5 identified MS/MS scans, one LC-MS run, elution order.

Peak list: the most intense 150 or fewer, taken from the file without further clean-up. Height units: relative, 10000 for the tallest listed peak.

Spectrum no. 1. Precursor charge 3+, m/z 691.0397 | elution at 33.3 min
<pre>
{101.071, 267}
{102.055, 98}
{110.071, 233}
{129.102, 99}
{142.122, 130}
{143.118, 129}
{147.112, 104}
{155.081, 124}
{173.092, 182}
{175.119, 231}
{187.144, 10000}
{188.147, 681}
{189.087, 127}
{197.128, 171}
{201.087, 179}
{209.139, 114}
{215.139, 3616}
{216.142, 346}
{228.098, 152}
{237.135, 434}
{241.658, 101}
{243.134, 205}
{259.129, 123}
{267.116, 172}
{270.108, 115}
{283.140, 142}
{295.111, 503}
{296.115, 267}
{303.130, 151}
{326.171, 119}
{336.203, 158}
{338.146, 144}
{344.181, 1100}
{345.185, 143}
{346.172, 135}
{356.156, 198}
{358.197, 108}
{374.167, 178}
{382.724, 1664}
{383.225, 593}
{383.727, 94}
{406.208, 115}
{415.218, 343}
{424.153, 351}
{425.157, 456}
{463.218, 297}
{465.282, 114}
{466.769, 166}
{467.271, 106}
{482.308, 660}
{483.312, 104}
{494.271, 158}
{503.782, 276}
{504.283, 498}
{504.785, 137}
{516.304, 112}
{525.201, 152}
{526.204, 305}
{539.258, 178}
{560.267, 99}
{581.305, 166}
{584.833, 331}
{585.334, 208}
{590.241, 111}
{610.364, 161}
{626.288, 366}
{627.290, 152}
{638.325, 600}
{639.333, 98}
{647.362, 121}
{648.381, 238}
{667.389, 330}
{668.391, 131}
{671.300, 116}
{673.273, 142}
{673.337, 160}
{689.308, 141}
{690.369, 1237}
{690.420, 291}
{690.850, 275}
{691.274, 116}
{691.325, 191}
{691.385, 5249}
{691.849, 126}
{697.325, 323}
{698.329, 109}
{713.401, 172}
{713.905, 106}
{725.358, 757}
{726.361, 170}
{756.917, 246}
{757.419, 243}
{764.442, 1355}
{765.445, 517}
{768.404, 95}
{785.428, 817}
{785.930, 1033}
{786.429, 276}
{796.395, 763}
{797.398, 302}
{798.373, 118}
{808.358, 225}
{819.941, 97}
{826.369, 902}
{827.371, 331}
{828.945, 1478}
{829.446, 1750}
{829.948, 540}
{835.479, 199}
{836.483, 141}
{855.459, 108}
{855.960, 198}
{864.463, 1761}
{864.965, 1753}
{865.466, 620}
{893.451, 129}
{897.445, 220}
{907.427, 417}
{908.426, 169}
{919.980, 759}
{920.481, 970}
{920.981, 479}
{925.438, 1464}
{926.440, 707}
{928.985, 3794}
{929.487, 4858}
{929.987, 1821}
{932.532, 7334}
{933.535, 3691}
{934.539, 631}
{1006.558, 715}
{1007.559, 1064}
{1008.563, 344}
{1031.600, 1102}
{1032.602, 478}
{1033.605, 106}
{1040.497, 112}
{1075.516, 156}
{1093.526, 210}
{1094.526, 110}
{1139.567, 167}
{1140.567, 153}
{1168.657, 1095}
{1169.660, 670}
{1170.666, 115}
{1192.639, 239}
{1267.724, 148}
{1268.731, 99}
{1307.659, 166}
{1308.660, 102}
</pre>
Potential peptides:
* TIEASGSSAVHVPAPGGAPPIR, probability 99%
Precursor error: +5.5 ppm
Measured neutral mass: 2070.097 Da
Residues whose order the peaks leave open: T1-I2, S8-A9, G17-A18, P19-I21
Assignments: 102.055 (Imm-E), 110.071 (Imm-H), 155.081 (PG internal), 173.092 (EA-CO internal), 175.119 (y1), 187.144 (a2), 188.147 (a2 isotope), 197.128 (b2-H2O), 201.087 (EA internal), 209.139 (VH-CO internal), 215.139 (b2), 216.142 (b2 isotope), 237.135 (VH internal), 241.658 (y4^2), 243.134 (IE internal), 283.140 (APGG internal), 303.130 (ASGS internal), 326.171 (b3-H2O), 336.203 (VHV internal), 344.181 (b3), 345.185 (b3 isotope), 382.724 (y8^2), 383.225 (y8^2 isotope), 383.727 (y8^2 2nd isotope), 415.218 (b4), 465.282 (y4-NH3), 466.769 (y10^2), 467.271 (y10^2 isotope), 482.308 (y4), 483.312 (y4 isotope), 516.304 (y11^2), 584.833 (y12^2), 585.334 (y12^2 isotope), 610.364 (y6), 667.389 (y7), 668.391 (y7 isotope), 713.401 (y15^2), 713.905 (y15^2 isotope), 756.917 (y16^2), 757.419 (y16^2 isotope), 764.442 (y8), 765.445 (y8 isotope), 785.428 (y17^2), 785.930 (y17^2 isotope), 786.429 (y17^2 2nd isotope), 819.941 (y18-H2O^2), 828.945 (y18^2), 829.446 (y18^2 isotope), 829.948 (y18^2 2nd isotope), 835.479 (y9), 836.483 (y9 isotope), 855.459 (y19-H2O^2), 855.960 (y19-H2O^2 isotope), 864.463 (y19^2), 864.965 (y19^2 isotope), 865.466 (y19^2 2nd isotope), 919.980 (y20-H2O^2), 920.481 (y20-H2O^2 isotope), 920.981 (y20-H2O^2 2nd isotope), 928.985 (y20^2), 929.487 (y20^2 isotope), 929.987 (y20^2 2nd isotope), 932.532 (y10), 933.535 (y10 isotope), 934.539 (y10 2nd isotope), 1031.600 (y11), 1032.602 (y11 isotope), 1033.605 (y11 2nd isotope), 1040.497 (b11), 1139.567 (b12), 1140.567 (b12 isotope), 1168.657 (y12), 1169.660 (y12 isotope), 1170.666 (y12 2nd isotope), 1267.724 (y13), 1268.731 (y13 isotope), 1307.659 (b14), 1308.660 (b14 isotope)

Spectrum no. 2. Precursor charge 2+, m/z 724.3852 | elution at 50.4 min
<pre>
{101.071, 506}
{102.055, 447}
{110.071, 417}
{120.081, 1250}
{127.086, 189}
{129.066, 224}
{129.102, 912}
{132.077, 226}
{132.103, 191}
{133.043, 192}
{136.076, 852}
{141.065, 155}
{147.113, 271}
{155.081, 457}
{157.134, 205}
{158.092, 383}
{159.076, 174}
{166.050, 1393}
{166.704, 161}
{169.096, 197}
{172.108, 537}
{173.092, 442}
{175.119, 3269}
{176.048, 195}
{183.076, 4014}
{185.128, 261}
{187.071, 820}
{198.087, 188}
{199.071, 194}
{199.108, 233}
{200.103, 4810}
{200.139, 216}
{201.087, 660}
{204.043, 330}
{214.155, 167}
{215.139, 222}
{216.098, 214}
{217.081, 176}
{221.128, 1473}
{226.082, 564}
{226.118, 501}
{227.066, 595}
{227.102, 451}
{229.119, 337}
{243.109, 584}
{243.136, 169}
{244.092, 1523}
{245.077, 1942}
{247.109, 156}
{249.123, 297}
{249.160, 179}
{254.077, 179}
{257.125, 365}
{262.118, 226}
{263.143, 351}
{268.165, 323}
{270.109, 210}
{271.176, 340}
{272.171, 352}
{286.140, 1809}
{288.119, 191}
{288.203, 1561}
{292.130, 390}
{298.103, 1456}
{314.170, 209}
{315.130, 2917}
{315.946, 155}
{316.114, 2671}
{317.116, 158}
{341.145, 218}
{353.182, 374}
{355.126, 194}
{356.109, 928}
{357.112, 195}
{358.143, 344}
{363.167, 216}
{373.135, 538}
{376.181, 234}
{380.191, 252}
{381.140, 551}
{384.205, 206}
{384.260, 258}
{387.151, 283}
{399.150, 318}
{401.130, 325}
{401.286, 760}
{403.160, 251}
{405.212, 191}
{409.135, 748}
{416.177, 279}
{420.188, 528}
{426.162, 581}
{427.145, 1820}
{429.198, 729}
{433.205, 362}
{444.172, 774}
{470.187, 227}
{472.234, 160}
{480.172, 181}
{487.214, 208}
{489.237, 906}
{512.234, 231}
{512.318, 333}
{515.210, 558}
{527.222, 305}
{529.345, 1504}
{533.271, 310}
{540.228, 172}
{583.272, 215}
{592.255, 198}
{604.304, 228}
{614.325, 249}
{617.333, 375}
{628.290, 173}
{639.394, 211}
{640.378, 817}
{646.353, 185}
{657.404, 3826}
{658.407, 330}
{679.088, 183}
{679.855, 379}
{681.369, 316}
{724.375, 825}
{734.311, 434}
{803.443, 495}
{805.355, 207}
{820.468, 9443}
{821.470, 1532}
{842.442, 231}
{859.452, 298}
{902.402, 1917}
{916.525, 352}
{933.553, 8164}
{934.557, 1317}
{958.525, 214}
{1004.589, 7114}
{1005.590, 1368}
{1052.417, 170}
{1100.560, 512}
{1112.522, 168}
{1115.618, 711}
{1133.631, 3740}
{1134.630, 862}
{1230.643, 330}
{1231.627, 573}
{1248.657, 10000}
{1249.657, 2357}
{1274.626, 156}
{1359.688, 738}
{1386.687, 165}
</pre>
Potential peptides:
* AQDEALYQQLLR, probability 99%
Precursor error: +6.3 ppm
Measured neutral mass: 1446.756 Da
Residues whose order the peaks leave open: A1-Q2
Assignments: 101.071 (Imm-Q), 102.055 (Imm-E), 136.076 (Imm-Y), 157.134 (AL-CO internal), 158.092 (y1-NH3), 172.108 (a2), 173.092 (EA-CO internal), 175.119 (y1), 183.076 (b2-NH3), 185.128 (AL internal), 200.103 (b2), 201.087 (EA internal), 216.098 (QD-CO internal), 217.081 (DE-CO internal), 227.066 (DE-H2O internal), 244.092 (QD internal), 245.077 (DE internal), 257.125 (QQ internal), 271.176 (y2-NH3), 288.203 (y2), 292.130 (YQ internal), 298.103 (b3-NH3), 314.170 (EAL internal), 315.130 (b3), 316.114 (DEA internal), 317.116 (DEA internal isotope), 355.126 (QDE-H2O internal), 373.135 (QDE internal), 384.260 (y3-NH3), 401.286 (y3), 405.212 (LYQ internal), 416.177 (a4), 420.188 (YQQ internal), 426.162 (b4-H2O), 427.145 (b4-NH3), 429.198 (DEAL internal), 444.172 (b4), 487.214 (a5), 512.318 (y4-NH3), 515.210 (b5), 529.345 (y4), 533.271 (LYQQ internal), 628.290 (b6), 640.378 (y5-NH3), 657.404 (y5), 658.407 (y5 isotope), 679.855 (y11-H2O^2), 724.375 (precursor^2), 803.443 (y6-NH3), 820.468 (y6), 821.470 (y6 isotope), 916.525 (y7-NH3), 933.553 (y7), 934.557 (y7 isotope), 1004.589 (y8), 1005.590 (y8 isotope), 1115.618 (y9-H2O), 1133.631 (y9), 1134.630 (y9 isotope), 1230.643 (y10-H2O), 1231.627 (y10-NH3), 1248.657 (y10), 1249.657 (y10 isotope), 1359.688 (y11-NH3)

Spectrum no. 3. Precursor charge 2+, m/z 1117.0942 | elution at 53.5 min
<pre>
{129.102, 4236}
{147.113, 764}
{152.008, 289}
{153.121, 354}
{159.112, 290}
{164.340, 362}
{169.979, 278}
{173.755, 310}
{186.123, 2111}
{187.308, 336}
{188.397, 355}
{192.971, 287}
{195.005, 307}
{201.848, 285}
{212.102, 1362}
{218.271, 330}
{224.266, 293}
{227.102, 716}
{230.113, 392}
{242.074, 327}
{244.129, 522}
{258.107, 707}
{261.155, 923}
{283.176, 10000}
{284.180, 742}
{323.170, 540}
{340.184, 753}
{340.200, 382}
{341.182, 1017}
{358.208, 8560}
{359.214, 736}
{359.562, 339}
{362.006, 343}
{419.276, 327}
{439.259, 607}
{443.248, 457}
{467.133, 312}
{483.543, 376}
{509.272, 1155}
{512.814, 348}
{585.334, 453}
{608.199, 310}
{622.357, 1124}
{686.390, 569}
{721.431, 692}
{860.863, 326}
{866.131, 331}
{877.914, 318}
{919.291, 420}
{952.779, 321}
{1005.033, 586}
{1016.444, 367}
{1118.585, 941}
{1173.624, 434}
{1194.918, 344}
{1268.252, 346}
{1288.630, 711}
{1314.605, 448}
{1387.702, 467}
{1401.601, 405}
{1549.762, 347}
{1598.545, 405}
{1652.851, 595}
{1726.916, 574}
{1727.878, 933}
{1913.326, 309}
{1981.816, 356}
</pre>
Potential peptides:
* [Gln->pyro-Glu]-QIPGKPEIVDSASELTAGVPNK, probability 90%
Precursor error: +4.5 ppm
Measured neutral mass: 2232.174 Da
Residues whose order the peaks leave open: Q1-I2, P3-I8, S11-L15, A17-V19
Assignments: 129.102 (y1-H2O), 147.113 (y1), 212.102 (TAG-H2O internal), 230.113 (TAG internal), 244.129 (y2-NH3), 261.155 (y2), 283.176 (PGK internal), 284.180 (PGK internal isotope), 340.184 (PEI internal), 340.200 (y3-H2O), 341.182 (y3-NH3), 358.208 (y3), 359.214 (y3 isotope), 509.272 (PGKPE internal), 585.334 (y6), 622.357 (PGKPEI internal), 686.390 (y7), 1005.033 (y20^2), 1173.624 (y12), 1288.630 (y13), 1387.702 (y14)

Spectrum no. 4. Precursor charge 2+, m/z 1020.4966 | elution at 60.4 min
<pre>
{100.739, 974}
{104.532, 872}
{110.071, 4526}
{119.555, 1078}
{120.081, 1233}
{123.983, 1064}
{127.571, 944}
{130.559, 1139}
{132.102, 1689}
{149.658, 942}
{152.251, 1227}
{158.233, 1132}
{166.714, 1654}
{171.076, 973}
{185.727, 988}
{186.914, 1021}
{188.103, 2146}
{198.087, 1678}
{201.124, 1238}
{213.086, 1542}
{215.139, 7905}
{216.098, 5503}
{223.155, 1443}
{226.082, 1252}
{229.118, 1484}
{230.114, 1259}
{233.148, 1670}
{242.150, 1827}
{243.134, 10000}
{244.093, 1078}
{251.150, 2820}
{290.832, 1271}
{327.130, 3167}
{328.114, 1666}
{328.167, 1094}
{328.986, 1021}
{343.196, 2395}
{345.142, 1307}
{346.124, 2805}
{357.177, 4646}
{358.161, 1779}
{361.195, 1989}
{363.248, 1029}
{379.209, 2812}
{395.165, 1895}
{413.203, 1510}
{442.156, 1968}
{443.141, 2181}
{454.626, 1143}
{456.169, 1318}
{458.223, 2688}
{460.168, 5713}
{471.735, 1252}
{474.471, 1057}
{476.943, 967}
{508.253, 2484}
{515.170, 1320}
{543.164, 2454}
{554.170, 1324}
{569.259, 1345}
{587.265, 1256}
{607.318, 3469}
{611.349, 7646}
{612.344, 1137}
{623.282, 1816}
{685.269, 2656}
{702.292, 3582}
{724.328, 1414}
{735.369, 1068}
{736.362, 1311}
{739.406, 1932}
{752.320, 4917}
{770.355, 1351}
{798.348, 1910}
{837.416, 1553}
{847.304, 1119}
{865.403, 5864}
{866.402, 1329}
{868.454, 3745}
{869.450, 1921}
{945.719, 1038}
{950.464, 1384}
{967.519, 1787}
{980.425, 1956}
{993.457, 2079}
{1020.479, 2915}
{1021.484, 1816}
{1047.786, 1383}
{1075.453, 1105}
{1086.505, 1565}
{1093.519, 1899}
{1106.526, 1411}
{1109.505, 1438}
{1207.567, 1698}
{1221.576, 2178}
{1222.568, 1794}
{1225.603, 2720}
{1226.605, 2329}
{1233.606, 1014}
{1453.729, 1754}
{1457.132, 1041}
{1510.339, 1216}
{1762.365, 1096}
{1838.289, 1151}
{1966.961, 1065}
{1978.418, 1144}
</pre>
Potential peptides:
* LENTEDIEEVEQHIQTI, probability 99%
Precursor error: +4.5 ppm
Measured neutral mass: 2038.979 Da
Residues whose order the peaks leave open: L1-E2, H13-Q15
Assignments: 110.071 (Imm-H), 132.102 (y1), 215.139 (a2), 233.148 (y2), 243.134 (b2), 327.130 (ENT-H2O internal), 328.114 (TED-H2O internal), 343.196 (y3-H2O), 345.142 (ENT internal), 346.124 (TED internal), 357.177 (b3), 358.161 (EDI internal), 379.209 (QHI internal), 395.165 (EQH internal), 458.223 (b4), 460.168 (NTED internal), 508.253 (EQHI internal), 569.259 (b5-H2O), 587.265 (b5), 611.349 (y5), 685.269 (b6-NH3), 702.292 (b6), 739.406 (y6), 798.348 (b7-NH3), 868.454 (y7), 869.450 (y7 isotope), 967.519 (y8), 1225.603 (y10), 1226.605 (y10 isotope)

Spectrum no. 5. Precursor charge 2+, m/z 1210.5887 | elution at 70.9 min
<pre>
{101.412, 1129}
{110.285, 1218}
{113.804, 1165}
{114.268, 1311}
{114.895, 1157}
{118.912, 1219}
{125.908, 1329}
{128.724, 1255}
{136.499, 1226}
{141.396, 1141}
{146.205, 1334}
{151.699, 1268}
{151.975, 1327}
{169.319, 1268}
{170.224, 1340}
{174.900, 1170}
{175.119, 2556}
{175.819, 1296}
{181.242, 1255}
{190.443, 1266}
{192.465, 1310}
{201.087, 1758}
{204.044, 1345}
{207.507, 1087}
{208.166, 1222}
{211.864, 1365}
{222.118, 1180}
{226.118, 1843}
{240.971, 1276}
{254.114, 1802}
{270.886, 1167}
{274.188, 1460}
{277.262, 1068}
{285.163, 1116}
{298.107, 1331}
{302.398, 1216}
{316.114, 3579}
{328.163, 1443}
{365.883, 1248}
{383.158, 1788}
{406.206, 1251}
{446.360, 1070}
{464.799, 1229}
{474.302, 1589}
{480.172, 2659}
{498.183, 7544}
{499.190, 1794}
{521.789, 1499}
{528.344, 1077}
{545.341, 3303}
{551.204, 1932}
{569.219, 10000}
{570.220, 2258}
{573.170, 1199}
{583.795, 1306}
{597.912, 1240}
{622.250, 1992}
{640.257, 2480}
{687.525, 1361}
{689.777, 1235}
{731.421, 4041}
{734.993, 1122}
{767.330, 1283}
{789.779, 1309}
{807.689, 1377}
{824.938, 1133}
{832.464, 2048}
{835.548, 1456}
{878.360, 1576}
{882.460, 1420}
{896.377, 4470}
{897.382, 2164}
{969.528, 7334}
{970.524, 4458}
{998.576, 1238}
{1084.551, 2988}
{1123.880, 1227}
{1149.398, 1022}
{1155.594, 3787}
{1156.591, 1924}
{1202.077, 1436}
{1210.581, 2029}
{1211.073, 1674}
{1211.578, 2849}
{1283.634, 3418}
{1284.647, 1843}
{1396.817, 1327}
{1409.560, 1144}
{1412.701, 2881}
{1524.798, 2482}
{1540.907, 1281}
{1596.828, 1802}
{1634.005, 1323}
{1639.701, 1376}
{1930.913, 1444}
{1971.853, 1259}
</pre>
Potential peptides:
* [Gln->pyro-Glu]-QAAEDAAGQALQQADHTWATVVR, probability 99%
Precursor error: +4.6 ppm
Measured neutral mass: 2419.163 Da
Residues whose order the peaks leave open: Q1-A3, G8-A10, L11-Q12, T20-V21
Assignments: 175.119 (y1), 201.087 (AE internal), 226.118 (a3), 254.114 (b3), 274.188 (y2), 316.114 (AED internal), 328.163 (QQA internal), 383.158 (b4), 474.302 (y4), 480.172 (b5-H2O), 498.183 (b5), 499.190 (b5 isotope), 545.341 (y5), 551.204 (b6-H2O), 569.219 (b6), 570.220 (b6 isotope), 622.250 (b7-H2O), 640.257 (b7), 731.421 (y6), 832.464 (y7), 878.360 (b10-H2O), 882.460 (y16-NH3^2), 896.377 (b10), 897.382 (b10 isotope), 969.528 (y8), 970.524 (y8 isotope), 1084.551 (y9), 1155.594 (y10), 1156.591 (y10 isotope), 1202.077 (precursor-NH3^2), 1210.581 (precursor^2), 1211.073 (precursor^2 isotope), 1211.578 (precursor^2 2nd isotope), 1283.634 (y11), 1284.647 (y11 isotope), 1524.798 (y13)

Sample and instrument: Organism of origin: Homo sapiens. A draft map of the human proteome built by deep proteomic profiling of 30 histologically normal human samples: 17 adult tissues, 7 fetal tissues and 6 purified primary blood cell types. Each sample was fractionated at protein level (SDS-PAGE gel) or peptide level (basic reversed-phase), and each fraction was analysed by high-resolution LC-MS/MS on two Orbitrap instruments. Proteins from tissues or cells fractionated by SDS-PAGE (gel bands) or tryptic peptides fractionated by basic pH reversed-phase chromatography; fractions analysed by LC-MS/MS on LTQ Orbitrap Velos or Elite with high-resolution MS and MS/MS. Conditions of this sample: clinical group: histologically normal; time: adult; material: lung; extract: basic reversed-phase peptide fractionation; method: basic reversed-phase fractionation, LTQ Orbitrap Velos; fraction: 10. Fragmentation = HCD.